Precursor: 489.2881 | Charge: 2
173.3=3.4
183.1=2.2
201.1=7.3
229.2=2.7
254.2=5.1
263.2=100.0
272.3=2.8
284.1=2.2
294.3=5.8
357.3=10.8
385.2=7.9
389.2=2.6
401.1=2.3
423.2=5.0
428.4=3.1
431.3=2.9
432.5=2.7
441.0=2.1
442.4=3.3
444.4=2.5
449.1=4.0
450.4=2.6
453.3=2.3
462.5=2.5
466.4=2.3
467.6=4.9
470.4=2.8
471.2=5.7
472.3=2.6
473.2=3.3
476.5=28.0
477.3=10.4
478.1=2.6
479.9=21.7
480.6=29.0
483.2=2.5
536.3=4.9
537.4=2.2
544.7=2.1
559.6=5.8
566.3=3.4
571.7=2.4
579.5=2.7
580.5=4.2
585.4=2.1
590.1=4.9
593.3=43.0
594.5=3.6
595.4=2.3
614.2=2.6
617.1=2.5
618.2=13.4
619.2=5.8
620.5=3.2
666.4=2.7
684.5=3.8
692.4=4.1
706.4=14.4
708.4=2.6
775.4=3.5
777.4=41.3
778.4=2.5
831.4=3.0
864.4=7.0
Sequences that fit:
  LSAIGLEFK: firm
PTMs: none
Cleavages seen: 8 of 8
Observed mass: 976.562 Da
Peak labels: b2-H2O (183.1); b2 (201.1); b3-H2O (254.2); a4 (357.3); b4 (385.2); y3 (423.2); b5 (442.4); y4 (536.3); y5 (593.3); b7-H2O (666.4); b7 (684.5); y6 (706.4); y7 (777.4); y7 isotope (778.4); b8 (831.4); y8 (864.4)

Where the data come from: The study's record names Bathymodiolus thermophilus and Bathymodiolus azoricus. Recorded for this sample: material: gill tissue. Proteolysis was carried out with trypsin. The fragment scans are low resolution (about ±0.5 m/z).